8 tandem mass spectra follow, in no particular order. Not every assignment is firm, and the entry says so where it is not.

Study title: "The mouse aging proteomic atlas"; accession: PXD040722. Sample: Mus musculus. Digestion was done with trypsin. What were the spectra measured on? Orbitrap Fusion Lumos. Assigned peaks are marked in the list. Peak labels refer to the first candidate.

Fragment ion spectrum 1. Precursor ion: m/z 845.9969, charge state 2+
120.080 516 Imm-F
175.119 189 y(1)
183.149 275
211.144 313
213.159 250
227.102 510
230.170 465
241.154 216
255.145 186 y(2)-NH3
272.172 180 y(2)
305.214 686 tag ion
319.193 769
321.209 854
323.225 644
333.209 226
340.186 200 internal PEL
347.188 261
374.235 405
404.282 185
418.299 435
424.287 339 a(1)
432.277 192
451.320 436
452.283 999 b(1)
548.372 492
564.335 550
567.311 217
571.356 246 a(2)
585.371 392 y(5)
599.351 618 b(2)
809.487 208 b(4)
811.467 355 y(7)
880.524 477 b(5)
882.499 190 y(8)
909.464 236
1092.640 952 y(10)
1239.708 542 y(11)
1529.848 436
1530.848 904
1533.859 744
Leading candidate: [TMTpro]-FFPLAPELLSPR
Certainty: very high
Close rivals: -
Elemental formula: C76[13C]7H128N16[15N]2O19

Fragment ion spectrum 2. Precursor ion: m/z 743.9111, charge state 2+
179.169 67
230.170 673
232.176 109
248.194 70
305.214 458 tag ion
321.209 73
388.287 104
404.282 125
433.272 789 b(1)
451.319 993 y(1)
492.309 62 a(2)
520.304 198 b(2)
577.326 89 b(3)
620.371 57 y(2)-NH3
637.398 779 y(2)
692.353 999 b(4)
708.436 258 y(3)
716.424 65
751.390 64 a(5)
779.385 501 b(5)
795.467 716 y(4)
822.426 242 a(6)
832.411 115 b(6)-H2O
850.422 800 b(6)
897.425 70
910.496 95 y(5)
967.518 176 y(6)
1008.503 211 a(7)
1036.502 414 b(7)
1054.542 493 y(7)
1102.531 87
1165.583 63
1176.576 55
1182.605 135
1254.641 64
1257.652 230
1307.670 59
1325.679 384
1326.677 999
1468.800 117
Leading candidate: [TMTpro]-QSGDSAWK[TMTpro]
Certainty: very high
Close rivals: -
Elemental formula: C53[13C]14H105N13[15N]4O20
Protein: Titin (Ttn, A2ASS6)

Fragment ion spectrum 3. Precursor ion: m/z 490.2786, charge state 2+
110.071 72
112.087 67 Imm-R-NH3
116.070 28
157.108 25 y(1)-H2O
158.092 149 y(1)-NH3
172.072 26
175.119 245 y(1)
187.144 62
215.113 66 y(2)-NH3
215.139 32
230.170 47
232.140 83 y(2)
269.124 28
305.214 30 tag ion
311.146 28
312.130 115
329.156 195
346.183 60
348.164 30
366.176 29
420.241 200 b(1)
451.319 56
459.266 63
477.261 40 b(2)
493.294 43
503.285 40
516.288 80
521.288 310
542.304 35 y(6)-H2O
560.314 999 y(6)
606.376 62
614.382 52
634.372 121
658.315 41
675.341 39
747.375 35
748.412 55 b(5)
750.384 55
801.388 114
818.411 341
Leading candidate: [TMTpro]-DGSALGR
Certainty: moderate
Close rivals: -

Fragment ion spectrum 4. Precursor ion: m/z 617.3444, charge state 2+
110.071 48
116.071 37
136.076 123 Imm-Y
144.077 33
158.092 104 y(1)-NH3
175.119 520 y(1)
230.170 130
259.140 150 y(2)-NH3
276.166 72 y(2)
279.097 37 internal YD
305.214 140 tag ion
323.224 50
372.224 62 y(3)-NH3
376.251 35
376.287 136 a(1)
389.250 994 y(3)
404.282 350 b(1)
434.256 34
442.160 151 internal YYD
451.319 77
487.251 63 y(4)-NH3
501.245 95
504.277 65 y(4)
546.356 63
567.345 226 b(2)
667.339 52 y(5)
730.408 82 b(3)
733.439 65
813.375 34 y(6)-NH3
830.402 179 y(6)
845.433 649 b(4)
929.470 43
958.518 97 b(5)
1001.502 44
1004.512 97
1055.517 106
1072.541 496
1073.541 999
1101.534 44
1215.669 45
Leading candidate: [TMTpro]-VYYDLTR
Certainty: very high
Close rivals: -
Elemental formula: C51[13C]7H89N11[15N]2O16
Protein: 2-oxoglutarate dehydrogenase complex component E1 (Ogdh, Q60597)

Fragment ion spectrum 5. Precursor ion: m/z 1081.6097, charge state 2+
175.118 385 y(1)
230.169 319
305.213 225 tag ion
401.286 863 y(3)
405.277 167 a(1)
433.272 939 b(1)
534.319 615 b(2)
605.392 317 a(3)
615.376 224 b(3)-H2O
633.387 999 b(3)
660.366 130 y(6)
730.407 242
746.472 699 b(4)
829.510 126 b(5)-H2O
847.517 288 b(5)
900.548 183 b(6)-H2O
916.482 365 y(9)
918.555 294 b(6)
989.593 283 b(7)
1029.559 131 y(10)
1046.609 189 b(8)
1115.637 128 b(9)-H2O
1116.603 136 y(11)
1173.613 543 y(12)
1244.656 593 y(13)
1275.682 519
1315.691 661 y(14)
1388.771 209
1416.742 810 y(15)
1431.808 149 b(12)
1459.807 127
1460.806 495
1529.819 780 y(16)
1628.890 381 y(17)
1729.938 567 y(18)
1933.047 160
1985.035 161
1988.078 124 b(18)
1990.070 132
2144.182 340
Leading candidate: [TMTpro]-QTVLTAAGSIGQASGDLLR
Certainty: very high
Close rivals: -
Elemental formula: C86[13C]7H161N25[15N]2O31
Protein: Talin-2 (Tln2, Q71LX4)

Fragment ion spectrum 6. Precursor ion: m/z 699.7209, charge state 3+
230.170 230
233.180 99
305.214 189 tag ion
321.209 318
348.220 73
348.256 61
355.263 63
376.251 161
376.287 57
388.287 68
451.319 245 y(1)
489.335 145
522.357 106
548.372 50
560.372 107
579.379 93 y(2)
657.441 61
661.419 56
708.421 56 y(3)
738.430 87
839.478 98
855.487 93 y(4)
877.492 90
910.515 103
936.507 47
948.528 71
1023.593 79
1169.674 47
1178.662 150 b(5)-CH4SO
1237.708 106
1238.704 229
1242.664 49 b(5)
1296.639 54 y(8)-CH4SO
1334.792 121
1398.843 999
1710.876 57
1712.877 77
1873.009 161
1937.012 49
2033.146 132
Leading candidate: [TMTpro]-K[TMTpro]M[Oxidation]ENDFEQK[TMTpro]
Certainty: high
Close rivals: -
Elemental formula: C73[13C]21H152N16[15N]6O28S
Protein: Protein diaphanous homolog 1 (Diaph1, O08808)

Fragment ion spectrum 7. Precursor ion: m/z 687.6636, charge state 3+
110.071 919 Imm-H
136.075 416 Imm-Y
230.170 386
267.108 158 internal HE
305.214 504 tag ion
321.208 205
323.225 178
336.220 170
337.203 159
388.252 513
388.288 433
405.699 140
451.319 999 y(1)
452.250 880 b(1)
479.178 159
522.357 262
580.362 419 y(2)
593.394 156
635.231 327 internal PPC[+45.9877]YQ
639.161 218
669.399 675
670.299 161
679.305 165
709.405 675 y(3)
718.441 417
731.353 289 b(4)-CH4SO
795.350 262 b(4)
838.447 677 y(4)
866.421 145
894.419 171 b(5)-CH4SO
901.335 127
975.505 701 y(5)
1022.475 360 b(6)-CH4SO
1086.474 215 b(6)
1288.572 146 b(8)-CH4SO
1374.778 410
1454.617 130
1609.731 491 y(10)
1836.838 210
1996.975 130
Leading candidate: [+304.2071]-M[+15.9949]PPC[+45.9877]YQHEEEK[+304.2071]
Certainty: high
Close rivals: -
Protein: Dolichyl-phosphate beta-glucosyltransferase (Alg5, Q9DB25)

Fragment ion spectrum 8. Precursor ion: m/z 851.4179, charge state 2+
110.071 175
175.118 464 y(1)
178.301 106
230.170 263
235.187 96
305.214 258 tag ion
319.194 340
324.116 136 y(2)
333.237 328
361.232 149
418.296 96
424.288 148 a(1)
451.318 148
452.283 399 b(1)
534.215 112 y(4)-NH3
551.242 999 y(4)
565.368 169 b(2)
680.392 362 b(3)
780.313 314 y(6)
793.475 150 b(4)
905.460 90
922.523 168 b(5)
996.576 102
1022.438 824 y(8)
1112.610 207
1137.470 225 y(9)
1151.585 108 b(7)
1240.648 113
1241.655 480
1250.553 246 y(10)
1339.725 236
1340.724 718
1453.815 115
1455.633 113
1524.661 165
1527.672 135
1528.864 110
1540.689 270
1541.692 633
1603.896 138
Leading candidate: [+304.2071]-FIDLENDNLC[+45.9877]R
Certainty: high
Close rivals: -
Protein: Procollagen C-endopeptidase enhancer 2 (Pcolce2, Q8R4W6)